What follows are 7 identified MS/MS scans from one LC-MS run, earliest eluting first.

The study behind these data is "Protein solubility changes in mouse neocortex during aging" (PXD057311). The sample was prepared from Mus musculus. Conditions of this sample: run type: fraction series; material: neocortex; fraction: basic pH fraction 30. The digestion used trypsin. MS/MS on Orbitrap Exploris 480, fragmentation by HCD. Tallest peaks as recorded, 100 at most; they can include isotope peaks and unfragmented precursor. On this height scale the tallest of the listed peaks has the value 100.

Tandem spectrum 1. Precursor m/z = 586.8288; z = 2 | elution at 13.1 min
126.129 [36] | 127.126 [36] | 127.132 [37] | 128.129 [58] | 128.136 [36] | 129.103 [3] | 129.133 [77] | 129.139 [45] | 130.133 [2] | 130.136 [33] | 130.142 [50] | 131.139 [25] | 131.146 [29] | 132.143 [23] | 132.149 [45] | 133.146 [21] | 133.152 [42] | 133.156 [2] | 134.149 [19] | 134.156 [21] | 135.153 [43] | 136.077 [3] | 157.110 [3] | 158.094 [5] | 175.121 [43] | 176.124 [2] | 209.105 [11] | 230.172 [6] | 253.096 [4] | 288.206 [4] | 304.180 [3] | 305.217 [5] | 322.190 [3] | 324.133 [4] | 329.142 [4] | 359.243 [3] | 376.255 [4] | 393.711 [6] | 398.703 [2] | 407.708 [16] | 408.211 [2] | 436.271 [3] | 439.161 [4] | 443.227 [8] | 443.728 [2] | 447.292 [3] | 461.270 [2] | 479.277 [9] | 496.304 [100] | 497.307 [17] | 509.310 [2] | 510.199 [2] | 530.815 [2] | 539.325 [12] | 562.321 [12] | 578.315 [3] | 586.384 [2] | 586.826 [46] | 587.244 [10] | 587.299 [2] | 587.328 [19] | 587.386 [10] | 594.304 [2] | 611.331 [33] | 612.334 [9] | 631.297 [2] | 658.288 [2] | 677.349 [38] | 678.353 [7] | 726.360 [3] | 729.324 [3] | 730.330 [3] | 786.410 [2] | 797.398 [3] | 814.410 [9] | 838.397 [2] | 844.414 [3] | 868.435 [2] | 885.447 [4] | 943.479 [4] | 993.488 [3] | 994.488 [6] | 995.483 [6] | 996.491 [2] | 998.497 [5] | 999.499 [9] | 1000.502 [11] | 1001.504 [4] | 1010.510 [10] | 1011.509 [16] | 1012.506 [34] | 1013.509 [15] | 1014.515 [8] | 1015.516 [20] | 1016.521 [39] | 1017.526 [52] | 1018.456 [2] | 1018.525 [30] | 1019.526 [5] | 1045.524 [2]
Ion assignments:
y1 +R 175.121
y2 +L 288.206
y3 +A 359.243
y4 +H 496.304
y5 +D 611.331
y6 +D 726.360
y7 +A 797.398
b1 +(+304.21)-A 376.255
b2 +A 447.292
b3 +D 562.321
b4 +D 677.349
b5 +H 814.410
b5^2+ 407.708
b6 +A 885.447
b6^2+ 443.227
y1-H2O 157.110
y1-NH3 158.094
y4-NH3 479.277
y5-NH3 594.304
b5-H2O^2+ 398.703
a5 786.410
parent-NH3^2+ 578.315
parent^2+ 586.826
internal HA 209.105
internal DH 253.096
internal HAL 322.190
internal DHA 324.133
internal ADDH 439.161
tag ion 305.217
tag reporter 126.129
tag reporter 127.126
tag reporter 127.132
tag reporter 128.129
tag reporter 128.136
tag reporter 129.133
tag reporter 129.139
tag reporter 130.133
tag reporter 130.136
tag reporter 130.142
tag reporter 131.139
tag reporter 131.146
tag reporter 132.143
tag reporter 132.149
tag reporter 133.146
tag reporter 133.152
tag reporter 133.156
tag reporter 134.149
tag reporter 134.156
tag reporter 135.153
y1 iso1 176.124
b5^2+ iso1 408.211
b6^2+ iso1 443.728
y4 iso1 497.307
parent^2+ iso1 587.328
y5 iso1 612.334
b4 iso1 678.353
Candidate sequences:
1. (+304.21)-AADDHALR	0.99
PTMs: a TMTpro tag on the N-terminus | Explained intensity: 75% | Order not shown by the fragments: none

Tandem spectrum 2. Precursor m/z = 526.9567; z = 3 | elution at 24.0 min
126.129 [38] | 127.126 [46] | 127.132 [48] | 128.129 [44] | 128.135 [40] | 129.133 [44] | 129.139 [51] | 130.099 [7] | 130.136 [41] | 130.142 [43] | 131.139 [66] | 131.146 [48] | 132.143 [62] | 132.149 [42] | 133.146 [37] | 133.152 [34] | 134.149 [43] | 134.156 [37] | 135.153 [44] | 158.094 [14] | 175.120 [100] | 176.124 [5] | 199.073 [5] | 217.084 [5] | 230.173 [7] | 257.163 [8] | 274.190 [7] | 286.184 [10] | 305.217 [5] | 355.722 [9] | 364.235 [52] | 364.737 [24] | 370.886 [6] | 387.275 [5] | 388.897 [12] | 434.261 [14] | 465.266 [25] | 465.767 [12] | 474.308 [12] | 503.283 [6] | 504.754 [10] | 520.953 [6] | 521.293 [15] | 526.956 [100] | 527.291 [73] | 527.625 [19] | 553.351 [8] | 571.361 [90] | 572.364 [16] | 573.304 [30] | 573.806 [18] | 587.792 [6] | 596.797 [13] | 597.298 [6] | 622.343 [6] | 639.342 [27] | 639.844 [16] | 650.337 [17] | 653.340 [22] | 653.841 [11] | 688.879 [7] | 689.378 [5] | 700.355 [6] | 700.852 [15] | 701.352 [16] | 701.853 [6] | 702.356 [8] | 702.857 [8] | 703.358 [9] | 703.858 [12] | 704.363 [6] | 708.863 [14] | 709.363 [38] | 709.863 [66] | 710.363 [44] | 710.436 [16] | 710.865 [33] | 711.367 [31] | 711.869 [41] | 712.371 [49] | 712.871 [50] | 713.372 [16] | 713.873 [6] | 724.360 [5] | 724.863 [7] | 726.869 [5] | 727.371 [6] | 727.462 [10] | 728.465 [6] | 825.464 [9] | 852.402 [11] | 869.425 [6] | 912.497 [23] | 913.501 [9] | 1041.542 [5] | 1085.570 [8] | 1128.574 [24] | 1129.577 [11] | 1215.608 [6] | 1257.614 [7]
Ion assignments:
y1 +R 175.120
y2 +V 274.190
y3 +L 387.275
y4 +S 474.308
y5 +P 571.361
y5^2+ 286.184
y6 +R 727.462
y6^2+ 364.235
y8^2+ +SD 465.266
y10^2+ +SE 573.304
b1 +(+304.21)-E 434.261
b2 +S 521.293
b3 +E 650.337
b5 +SD 852.402
b6^2+ +R 504.754
b8^2+ +PS 596.797
b9^2+ +L 653.340
y1-NH3 158.094
y2-NH3 257.163
y5-H2O 553.351
y6-NH3 710.436
y6-NH3^2+ 355.722
y7-NH3 825.464
y8-NH3 912.497
y9-NH3 1041.542
y10-NH3 1128.574
b2-H2O 503.283
b8-H2O^2+ 587.792
a3 622.343
parent-H2O^3+ 520.953
parent^3+ 526.956
internal SE-H2O 199.073
internal SE 217.084
tag ion 305.217
tag reporter 126.129
tag reporter 127.126
tag reporter 127.132
tag reporter 128.129
tag reporter 128.135
tag reporter 129.133
tag reporter 129.139
tag reporter 130.136
tag reporter 130.142
tag reporter 131.139
tag reporter 131.146
tag reporter 132.143
tag reporter 132.149
tag reporter 133.146
tag reporter 133.152
tag reporter 134.149
tag reporter 134.156
tag reporter 135.153
y1 iso1 176.124
y6^2+ iso1 364.737
y8^2+ iso1 465.767
parent^3+ iso1 527.291
parent^3+ iso2 527.625
y5 iso1 572.364
y10^2+ iso1 573.806
b8^2+ iso1 597.298
b9^2+ iso1 653.841
y6 iso1 728.465
y8-NH3 iso1 913.501
y10-NH3 iso1 1129.577
Candidate sequences:
1. (+304.21)-ESESDRPSLVR	0.99
PTMs: a TMTpro tag on the N-terminus | Explained intensity: 74% | Order not shown by the fragments: S4-D5

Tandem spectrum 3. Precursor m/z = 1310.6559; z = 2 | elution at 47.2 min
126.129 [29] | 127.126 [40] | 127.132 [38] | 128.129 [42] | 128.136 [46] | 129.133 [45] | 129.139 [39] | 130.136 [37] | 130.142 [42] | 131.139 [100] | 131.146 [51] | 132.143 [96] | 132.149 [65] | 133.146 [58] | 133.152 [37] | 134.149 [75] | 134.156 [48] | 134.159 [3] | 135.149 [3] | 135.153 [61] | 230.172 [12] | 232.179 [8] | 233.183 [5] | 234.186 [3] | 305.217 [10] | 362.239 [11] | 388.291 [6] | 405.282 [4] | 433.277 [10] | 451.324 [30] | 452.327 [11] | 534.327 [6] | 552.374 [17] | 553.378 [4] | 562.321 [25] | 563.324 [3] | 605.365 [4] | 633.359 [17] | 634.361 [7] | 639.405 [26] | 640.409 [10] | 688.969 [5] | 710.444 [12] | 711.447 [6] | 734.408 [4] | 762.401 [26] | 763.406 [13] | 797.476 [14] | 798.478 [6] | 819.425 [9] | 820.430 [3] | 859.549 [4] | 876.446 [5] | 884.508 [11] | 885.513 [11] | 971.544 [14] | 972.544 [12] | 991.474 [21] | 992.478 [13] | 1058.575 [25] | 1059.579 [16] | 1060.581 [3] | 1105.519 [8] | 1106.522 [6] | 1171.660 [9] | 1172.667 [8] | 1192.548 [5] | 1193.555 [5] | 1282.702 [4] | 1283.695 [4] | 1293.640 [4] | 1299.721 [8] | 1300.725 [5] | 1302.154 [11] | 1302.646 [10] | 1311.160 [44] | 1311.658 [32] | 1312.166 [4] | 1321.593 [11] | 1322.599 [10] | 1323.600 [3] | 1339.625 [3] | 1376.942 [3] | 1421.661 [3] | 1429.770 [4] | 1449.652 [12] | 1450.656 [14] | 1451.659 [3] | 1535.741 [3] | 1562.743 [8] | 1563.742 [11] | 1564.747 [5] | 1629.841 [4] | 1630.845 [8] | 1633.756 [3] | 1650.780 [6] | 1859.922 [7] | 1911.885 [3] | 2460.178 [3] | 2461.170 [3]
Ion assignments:
y1 +K(+304.21) 451.324
y2 +T 552.374
y3 +S 639.405
y4 +A 710.444
y5 +S 797.476
y6 +S 884.508
y7 +S 971.544
y8 +S 1058.575
y9 +L 1171.660
y10 +Q 1299.721
y13 +NSE 1629.841
b1 +(+304.21)-G 362.239
b2 +A 433.277
b3 +E 562.321
b4 +A 633.359
b5 +E 762.401
b6 +G 819.425
b7 +G 876.446
b8 +D 991.474
b9 +N 1105.519
b10 +S 1192.548
b11 +E 1321.593
b12 +Q 1449.652
b13 +L 1562.743
y10-NH3 1282.702
a2 405.282
a3 534.327
a4 605.365
a5 734.408
a12 1421.661
parent-NH3^2+ 1302.154
tag ion 305.217
tag reporter 126.129
tag reporter 127.126
tag reporter 127.132
tag reporter 128.129
tag reporter 128.136
tag reporter 129.133
tag reporter 129.139
tag reporter 130.136
tag reporter 130.142
tag reporter 131.139
tag reporter 131.146
tag reporter 132.143
tag reporter 132.149
tag reporter 133.146
tag reporter 133.152
tag reporter 134.149
tag reporter 134.156
tag reporter 134.159
tag reporter 135.149
tag reporter 135.153
y1 iso1 452.327
y2 iso1 553.378
b3 iso1 563.324
b4 iso1 634.361
y3 iso1 640.409
y4 iso1 711.447
b5 iso1 763.406
y5 iso1 798.478
b6 iso1 820.430
y6 iso1 885.513
y7 iso1 972.544
b8 iso1 992.478
y8 iso1 1059.579
y8 iso2 1060.581
b9 iso1 1106.522
y9 iso1 1172.667
b10 iso1 1193.555
y10-NH3 iso1 1283.695
y10 iso1 1300.725
parent-NH3^2+ iso1 1302.646
b11 iso1 1322.599
b11 iso2 1323.600
b12 iso1 1450.656
b12 iso2 1451.659
b13 iso1 1563.742
b13 iso2 1564.747
y13 iso1 1630.845
Candidate sequences:
1. (+304.21)-GAEAEGGDNSEQLSSSSASTK(+304.21)	0.99
PTMs: a TMTpro tag on the N-terminus and a TMTpro tag on K21 | Explained intensity: 90% | Order not shown by the fragments: none

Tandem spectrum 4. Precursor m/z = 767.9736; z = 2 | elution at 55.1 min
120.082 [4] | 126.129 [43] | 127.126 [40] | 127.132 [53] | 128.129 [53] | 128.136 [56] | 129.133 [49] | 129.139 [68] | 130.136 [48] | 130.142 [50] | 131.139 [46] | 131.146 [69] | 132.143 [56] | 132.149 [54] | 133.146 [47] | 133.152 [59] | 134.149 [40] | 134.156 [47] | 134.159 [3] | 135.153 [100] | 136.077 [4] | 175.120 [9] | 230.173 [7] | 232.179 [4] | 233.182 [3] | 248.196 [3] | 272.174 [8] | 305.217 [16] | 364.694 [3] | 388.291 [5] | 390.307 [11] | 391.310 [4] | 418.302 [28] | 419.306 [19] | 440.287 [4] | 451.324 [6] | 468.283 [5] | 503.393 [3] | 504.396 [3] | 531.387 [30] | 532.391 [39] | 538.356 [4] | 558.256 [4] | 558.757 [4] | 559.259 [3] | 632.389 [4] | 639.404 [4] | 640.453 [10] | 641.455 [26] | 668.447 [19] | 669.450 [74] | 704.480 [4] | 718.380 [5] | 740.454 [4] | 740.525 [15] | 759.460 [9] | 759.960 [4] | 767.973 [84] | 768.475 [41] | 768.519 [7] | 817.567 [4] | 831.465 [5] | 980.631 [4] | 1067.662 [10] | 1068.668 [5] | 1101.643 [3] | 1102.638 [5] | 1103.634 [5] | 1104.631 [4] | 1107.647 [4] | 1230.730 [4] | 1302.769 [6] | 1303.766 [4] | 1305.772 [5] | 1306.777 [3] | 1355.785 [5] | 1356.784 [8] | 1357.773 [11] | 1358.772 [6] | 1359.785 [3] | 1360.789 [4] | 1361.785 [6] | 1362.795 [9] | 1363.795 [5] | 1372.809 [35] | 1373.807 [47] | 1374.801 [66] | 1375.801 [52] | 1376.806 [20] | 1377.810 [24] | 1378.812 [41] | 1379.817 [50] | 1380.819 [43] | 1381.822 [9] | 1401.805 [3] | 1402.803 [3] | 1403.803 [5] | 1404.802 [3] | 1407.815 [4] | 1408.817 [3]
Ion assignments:
y1 +R 175.120
y2 +P 272.174
y3 +K(+304.21) 704.480
y4 +L 817.567
y5 +Y 980.631
y6 +S 1067.662
b1 +(+304.21)-Y 468.283
b3 +SY 718.380
b4 +L 831.465
b5^2+ +K(+304.21) 632.389
a1 440.287
parent-NH3^2+ 759.460
parent^2+ 767.973
immonium Y 136.077
tag ion 305.217
tag reporter 126.129
tag reporter 127.126
tag reporter 127.132
tag reporter 128.129
tag reporter 128.136
tag reporter 129.133
tag reporter 129.139
tag reporter 130.136
tag reporter 130.142
tag reporter 131.139
tag reporter 131.146
tag reporter 132.143
tag reporter 132.149
tag reporter 133.146
tag reporter 133.152
tag reporter 134.149
tag reporter 134.156
tag reporter 134.159
tag reporter 135.153
parent-NH3^2+ iso1 759.960
parent^2+ iso1 768.475
y6 iso1 1068.668
Candidate sequences:
1. (+304.21)-YSYLK(+304.21)PR	0.90
PTMs: a TMTpro tag on the N-terminus and a TMTpro tag on K5 | Explained intensity: 58% | Order not shown by the fragments: none

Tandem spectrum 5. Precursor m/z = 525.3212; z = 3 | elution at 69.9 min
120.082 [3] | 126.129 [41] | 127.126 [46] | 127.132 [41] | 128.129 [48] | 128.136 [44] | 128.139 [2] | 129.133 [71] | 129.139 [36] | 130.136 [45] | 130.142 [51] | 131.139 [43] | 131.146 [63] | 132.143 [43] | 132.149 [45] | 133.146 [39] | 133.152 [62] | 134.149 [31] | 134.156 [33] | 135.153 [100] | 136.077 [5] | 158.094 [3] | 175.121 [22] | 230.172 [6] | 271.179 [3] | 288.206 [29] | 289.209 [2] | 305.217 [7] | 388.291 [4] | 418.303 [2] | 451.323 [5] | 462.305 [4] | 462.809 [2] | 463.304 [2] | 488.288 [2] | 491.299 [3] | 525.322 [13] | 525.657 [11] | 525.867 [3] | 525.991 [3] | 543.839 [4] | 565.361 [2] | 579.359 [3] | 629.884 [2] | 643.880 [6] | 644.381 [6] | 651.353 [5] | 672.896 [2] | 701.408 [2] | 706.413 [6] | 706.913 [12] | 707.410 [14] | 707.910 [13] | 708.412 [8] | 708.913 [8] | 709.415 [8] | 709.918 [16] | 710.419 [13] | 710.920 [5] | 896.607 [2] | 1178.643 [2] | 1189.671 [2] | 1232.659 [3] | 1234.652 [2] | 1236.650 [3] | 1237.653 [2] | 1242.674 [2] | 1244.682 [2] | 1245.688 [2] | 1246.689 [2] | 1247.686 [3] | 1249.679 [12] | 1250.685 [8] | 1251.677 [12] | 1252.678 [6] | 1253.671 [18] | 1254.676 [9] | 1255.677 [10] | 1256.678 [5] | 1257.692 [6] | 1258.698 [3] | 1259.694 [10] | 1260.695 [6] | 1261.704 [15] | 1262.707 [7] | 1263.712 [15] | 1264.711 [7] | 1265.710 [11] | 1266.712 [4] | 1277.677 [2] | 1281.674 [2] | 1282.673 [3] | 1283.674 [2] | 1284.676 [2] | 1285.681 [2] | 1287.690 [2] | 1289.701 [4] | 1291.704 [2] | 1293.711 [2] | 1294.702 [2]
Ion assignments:
y1 +R 175.121
y2 +L 288.206
y4 +AE 488.288
y5 +Y 651.353
b1 +(+304.21)-W 491.299
b2^2+ +K(+304.21) 462.305
b3^2+ +Y 543.839
b4^2+ +A 579.359
b5^2+ +E 643.880
y1-NH3 158.094
y2-NH3 271.179
parent^3+ 525.322
immonium Y 136.077
tag ion 305.217
tag reporter 126.129
tag reporter 127.126
tag reporter 127.132
tag reporter 128.129
tag reporter 128.136
tag reporter 128.139
tag reporter 129.133
tag reporter 129.139
tag reporter 130.136
tag reporter 130.142
tag reporter 131.139
tag reporter 131.146
tag reporter 132.143
tag reporter 132.149
tag reporter 133.146
tag reporter 133.152
tag reporter 134.149
tag reporter 134.156
tag reporter 135.153
y2 iso1 289.209
b2^2+ iso1 462.809
parent^3+ iso1 525.657
parent^3+ iso2 525.991
b5^2+ iso1 644.381
Candidate sequences:
1. (+304.21)-WK(+304.21)YAELR	0.99
PTMs: a TMTpro tag on the N-terminus and a TMTpro tag on K2 | Explained intensity: 74% | Order not shown by the fragments: none

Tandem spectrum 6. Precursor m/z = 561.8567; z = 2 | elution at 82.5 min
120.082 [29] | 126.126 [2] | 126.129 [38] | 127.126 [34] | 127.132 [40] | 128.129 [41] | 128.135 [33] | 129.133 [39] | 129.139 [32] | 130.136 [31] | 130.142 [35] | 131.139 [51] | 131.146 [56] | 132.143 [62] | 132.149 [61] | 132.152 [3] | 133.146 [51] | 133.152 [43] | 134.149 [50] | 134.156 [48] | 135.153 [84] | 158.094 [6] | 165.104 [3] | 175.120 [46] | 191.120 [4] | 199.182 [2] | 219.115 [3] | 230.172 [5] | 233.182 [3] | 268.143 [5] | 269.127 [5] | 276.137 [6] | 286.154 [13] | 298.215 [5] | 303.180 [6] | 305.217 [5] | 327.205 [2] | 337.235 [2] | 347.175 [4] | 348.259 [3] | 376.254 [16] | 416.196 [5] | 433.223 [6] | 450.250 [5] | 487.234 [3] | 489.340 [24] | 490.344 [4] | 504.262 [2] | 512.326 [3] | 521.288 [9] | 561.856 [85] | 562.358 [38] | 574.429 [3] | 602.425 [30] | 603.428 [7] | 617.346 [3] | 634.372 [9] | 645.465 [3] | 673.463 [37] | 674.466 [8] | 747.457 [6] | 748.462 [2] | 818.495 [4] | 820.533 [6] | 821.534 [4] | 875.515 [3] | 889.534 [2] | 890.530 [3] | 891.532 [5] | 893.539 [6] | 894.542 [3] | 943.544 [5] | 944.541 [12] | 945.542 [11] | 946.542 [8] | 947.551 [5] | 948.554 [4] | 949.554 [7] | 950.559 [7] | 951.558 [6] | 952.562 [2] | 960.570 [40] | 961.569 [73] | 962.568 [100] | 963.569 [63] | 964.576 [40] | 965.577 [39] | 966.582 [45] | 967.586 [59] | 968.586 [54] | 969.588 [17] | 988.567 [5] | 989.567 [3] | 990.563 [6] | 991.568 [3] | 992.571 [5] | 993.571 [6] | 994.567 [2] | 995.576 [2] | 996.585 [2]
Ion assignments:
y1 +R 175.120
y2 +Q 303.180
y3 +F 450.250
y4 +A 521.288
y5 +L 634.372
y6 +L 747.457
b1 +(+304.21)-A 376.254
b2 +L 489.340
b3 +L 602.425
b4 +A 673.463
b5 +F 820.533
y1-NH3 158.094
y2-NH3 286.154
y3-NH3 433.223
y4-NH3 504.262
y5-NH3 617.346
a1 348.259
a3 574.429
a4 645.465
parent^2+ 561.856
internal LLA 298.215
internal AFQ 347.175
immonium F 120.082
tag ion 305.217
tag reporter 126.126
tag reporter 126.129
tag reporter 127.126
tag reporter 127.132
tag reporter 128.129
tag reporter 128.135
tag reporter 129.133
tag reporter 129.139
tag reporter 130.136
tag reporter 130.142
tag reporter 131.139
tag reporter 131.146
tag reporter 132.143
tag reporter 132.149
tag reporter 132.152
tag reporter 133.146
tag reporter 133.152
tag reporter 134.149
tag reporter 134.156
tag reporter 135.153
b2 iso1 490.344
parent^2+ iso1 562.358
b3 iso1 603.428
b4 iso1 674.466
y6 iso1 748.462
b5 iso1 821.534
Candidate sequences:
1. (+304.21)-ALLAFQR	0.99
PTMs: a TMTpro tag on the N-terminus | Explained intensity: 64% | Order not shown by the fragments: none

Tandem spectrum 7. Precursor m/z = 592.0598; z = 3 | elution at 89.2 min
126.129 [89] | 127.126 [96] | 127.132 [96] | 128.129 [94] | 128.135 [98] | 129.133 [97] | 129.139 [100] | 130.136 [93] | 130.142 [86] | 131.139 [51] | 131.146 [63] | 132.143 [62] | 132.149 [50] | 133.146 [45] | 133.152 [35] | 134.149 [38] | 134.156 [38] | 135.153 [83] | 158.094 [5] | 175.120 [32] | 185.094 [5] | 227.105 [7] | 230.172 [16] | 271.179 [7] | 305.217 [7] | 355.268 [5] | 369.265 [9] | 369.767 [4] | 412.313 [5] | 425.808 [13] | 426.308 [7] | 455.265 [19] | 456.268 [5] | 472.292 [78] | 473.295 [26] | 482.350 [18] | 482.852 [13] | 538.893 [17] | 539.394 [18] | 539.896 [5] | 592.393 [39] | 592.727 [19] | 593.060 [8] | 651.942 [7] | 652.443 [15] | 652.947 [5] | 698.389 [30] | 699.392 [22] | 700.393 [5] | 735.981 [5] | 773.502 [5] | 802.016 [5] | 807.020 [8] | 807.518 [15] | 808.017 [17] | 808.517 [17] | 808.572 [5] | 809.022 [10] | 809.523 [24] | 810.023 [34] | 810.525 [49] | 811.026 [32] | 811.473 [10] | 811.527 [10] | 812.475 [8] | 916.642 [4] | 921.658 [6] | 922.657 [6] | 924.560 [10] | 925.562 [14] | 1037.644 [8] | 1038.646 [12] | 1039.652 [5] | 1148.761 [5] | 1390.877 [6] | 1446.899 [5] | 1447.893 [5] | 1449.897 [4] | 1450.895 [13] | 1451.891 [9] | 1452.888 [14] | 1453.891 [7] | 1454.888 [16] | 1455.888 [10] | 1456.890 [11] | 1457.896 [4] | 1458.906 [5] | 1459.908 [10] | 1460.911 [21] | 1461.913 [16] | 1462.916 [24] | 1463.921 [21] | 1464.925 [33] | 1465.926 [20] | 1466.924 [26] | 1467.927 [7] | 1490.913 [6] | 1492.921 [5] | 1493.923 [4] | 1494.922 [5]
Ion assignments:
y1 +R 175.120
y4 +PSI 472.292
y6 +PE 698.389
y7 +L 811.473
y8 +L 924.560
y9 +I 1037.644
b1^2+ +(+304.21)-K(+304.21) 369.265
b2^2+ +I 425.808
b3^2+ +L 482.350
b4^2+ +L 538.893
b6^2+ +PE 651.942
y1-NH3 158.094
y2-NH3 271.179
y4-NH3 455.265
tag ion 305.217
tag reporter 126.129
tag reporter 127.126
tag reporter 127.132
tag reporter 128.129
tag reporter 128.135
tag reporter 129.133
tag reporter 129.139
tag reporter 130.136
tag reporter 130.142
tag reporter 131.139
tag reporter 131.146
tag reporter 132.143
tag reporter 132.149
tag reporter 133.146
tag reporter 133.152
tag reporter 134.149
tag reporter 134.156
tag reporter 135.153
b1^2+ iso1 369.767
b2^2+ iso1 426.308
y4-NH3 iso1 456.268
y4 iso1 473.295
b3^2+ iso1 482.852
b4^2+ iso1 539.394
b4^2+ iso2 539.896
y6 iso1 699.392
y6 iso2 700.393
y7 iso1 812.475
Candidate sequences:
1. (+304.21)-K(+304.21)ILLPEPSIR	0.99
PTMs: a TMTpro tag on the N-terminus and a TMTpro tag on K1 | Explained intensity: 70% | Order not shown by the fragments: P5-E6, P7-I9